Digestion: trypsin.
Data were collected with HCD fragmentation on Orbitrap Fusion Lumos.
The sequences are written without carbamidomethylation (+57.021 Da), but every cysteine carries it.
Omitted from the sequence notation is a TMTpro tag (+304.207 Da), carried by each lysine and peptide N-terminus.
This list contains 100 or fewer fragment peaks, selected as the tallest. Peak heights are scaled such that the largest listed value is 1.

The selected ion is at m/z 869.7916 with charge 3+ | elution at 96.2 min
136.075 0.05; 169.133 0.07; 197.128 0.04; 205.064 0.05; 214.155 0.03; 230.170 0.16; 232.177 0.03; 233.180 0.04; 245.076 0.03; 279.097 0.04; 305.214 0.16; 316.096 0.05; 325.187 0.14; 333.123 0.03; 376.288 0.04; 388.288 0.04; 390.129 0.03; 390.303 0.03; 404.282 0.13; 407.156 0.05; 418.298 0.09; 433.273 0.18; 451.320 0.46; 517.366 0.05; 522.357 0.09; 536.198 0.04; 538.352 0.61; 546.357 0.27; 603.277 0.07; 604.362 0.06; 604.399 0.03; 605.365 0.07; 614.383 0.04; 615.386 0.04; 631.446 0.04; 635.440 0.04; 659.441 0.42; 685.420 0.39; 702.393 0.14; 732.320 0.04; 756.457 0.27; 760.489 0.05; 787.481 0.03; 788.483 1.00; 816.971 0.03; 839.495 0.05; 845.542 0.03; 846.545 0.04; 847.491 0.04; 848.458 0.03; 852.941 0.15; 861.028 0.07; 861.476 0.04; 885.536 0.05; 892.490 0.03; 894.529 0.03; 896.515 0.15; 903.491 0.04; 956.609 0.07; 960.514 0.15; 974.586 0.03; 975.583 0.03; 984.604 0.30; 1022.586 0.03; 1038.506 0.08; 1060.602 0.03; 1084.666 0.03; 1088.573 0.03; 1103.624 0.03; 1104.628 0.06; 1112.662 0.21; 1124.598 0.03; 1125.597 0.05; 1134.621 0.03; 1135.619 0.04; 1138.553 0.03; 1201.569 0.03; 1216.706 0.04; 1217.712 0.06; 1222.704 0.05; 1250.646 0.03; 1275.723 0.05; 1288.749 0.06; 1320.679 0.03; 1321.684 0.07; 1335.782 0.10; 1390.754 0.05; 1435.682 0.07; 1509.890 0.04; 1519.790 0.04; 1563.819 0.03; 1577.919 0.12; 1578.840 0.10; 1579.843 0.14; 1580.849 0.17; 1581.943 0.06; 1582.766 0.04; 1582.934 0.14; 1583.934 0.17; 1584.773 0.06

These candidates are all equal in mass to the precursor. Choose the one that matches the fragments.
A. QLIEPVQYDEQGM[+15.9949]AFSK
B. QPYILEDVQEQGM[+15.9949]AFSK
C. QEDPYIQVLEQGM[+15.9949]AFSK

Best fit: A
Count of matched b and y ions: 17 for A, 10 for B and 10 for C.

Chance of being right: 99%
Peak annotations: Y immonium = 136.075 | internal-PV-CO = 169.133 | internal-PV = 197.128 | internal-GM[+15.9949] = 205.064 | internal-DE = 245.076 | internal-YD = 279.097 | whole tag = 305.214 | internal-PVQ = 325.187 | internal-QGM[+15.9949] = 333.123 | internal-QYD = 407.156 | b1 = 433.273 | y1 = 451.320 | internal-QYDE = 536.198 | y2 = 538.352 | b2 = 546.357 | internal-PVQYD = 603.277 | a3 = 631.446 | b3 = 659.441 | y3 = 685.420 | internal-PVQYDE = 732.320 | y4 = 756.457 | a4 = 760.489 | b4 = 788.483 | y5-CH4SO = 839.495 | parent-CH4SO+++ = 848.458 | b5 = 885.536 | y6-CH4SO = 896.515 | y5 = 903.491 | a6 = 956.609 | y6 = 960.514 | b6 = 984.604 | a7 = 1084.666 | y7 = 1088.573 | b7 = 1112.662 | b8 = 1275.723 | b9 = 1390.754 | b10 = 1519.790